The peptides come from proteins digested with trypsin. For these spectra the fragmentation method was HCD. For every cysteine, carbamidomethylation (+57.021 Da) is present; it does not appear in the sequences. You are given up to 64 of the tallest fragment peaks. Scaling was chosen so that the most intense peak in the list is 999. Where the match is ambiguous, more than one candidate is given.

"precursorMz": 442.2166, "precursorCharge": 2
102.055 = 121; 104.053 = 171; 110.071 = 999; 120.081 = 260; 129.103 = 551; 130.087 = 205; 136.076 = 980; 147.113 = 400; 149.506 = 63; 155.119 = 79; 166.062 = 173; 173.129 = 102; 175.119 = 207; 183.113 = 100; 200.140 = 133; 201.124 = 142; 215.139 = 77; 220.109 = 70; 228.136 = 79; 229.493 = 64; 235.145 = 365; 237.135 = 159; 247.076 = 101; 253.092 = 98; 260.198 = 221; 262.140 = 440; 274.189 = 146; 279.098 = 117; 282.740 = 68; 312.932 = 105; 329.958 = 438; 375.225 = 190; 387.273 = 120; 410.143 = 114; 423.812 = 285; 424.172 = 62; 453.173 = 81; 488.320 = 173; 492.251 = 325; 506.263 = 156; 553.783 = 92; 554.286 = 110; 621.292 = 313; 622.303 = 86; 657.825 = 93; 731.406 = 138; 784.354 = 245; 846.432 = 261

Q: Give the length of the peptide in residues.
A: It contains 7 residues.

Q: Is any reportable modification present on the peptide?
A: No, nothing to report.

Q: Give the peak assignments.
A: y1 +K 147.113, y2 +D 262.140, y3 +I 375.225, y4 +M 506.263, y5 +D 621.292, y6 +Y 784.354, y1-H2O 129.103, y1-NH3 130.087, a2 235.145, immonium M 104.053, immonium Y 136.076

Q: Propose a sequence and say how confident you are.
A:
1. VYDMIDK - 99%

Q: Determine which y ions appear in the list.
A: y1, y2, y3, y4, y5 and y6.

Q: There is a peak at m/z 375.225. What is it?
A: The peak at m/z 375.225 belongs to y3, i.e. the last 3 residues (IDK), charge 1+.

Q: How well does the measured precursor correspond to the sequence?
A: Calc. m/z 442.2151, error +3.3 ppm.